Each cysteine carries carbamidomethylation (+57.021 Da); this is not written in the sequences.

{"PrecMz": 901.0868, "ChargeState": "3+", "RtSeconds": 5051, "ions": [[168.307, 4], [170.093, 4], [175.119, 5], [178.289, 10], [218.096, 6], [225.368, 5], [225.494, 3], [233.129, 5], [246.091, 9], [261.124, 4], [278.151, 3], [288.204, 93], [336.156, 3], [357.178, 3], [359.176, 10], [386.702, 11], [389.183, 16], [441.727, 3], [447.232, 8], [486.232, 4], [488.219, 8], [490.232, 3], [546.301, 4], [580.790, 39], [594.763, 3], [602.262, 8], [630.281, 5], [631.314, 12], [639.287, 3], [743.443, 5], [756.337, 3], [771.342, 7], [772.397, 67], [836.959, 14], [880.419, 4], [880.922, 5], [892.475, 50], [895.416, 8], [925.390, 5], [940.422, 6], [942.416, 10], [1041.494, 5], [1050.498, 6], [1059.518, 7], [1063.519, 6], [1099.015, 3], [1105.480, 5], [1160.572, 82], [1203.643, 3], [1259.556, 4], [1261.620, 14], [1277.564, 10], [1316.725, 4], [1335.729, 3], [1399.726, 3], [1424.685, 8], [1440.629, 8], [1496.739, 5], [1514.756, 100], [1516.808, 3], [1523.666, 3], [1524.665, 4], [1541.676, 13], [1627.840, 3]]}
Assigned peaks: y1 = 175.119 | a2 = 218.096 | internal PY-CO = 233.129 | b2 = 246.091 | internal PY = 261.124 | internal YTA = 336.156 | internal LEN = 357.178 | b3 = 359.176 | y7++ = 386.702 | internal PYQ = 389.183 | y8-H2O++ = 441.727 | y4 = 447.232 | internal PYQP = 486.232 | b4 = 488.219 | internal TPYQ = 490.232 | y5 = 546.301 | y10++ = 580.790 | b5 = 602.262 | y11++ = 631.314 | b7 = 756.337 | y7 = 772.397 | y15++ = 880.419 | y15++ isotope = 880.922 | p-NH3+++ = 895.416 | b8-NH3 = 925.390 | b8 = 942.416 | y18-H2O++ = 1041.494 | y18++ = 1050.498 | y9 = 1063.519 | y19-NH3++ = 1099.015 | b9 = 1105.480 | y10 = 1160.572 | b11-H2O = 1259.556 | y11 = 1261.620 | b11 = 1277.564 | y12 = 1424.685 | b12 = 1440.629 | b13-H2O = 1523.666 | b13-H2O isotope = 1524.665 | b13 = 1541.676
Putative peptide: NMLENPGWYTAYTPYQPEVSQGR
Reliability: 99%
Calculated monoisotopic mass: 2700.2279 Da; Precursor mass error: +4.0 ppm; Explained intensity: 55%; Bonds covered: 15 of 22; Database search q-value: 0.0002; Neutral mass: 2700.239 Da; Stretches of unproven order: N1-M2, P6-G7, T10-A11, Y15-Q16, P17-E18, S20-G22

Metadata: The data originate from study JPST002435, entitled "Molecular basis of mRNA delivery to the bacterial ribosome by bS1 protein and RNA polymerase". The sample comes from Escherichia coli. Sample details: fraction: peptide SEC fraction 9. The peptides come from proteins digested with trypsin. Tandem mass spectra were obtained on Orbitrap Fusion Lumos by means of HCD fragmentation.